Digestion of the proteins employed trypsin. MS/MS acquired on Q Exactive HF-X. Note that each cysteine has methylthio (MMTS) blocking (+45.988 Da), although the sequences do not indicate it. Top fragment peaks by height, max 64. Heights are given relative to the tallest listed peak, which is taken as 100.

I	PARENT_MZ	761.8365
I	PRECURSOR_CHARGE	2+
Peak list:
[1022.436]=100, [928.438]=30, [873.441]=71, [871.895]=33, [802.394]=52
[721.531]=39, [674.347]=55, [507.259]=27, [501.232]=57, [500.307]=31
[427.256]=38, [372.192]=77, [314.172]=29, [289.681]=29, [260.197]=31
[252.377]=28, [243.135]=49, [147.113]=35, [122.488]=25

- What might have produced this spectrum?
  (pyro)-QFLECAQNQGDIK (confidence 0.99)

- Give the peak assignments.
  1022.436 (y9); 372.192 (b3); 873.441 (y8); 501.232 (b4); 674.347 (y6); 243.135 (internal LE); 147.113 (y1); 260.197 (y2)

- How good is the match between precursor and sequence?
  Theoretical m/z = 761.8369, thus error = -0.5 ppm.

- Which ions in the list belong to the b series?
  b3 and b4.

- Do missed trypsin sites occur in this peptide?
  There are none.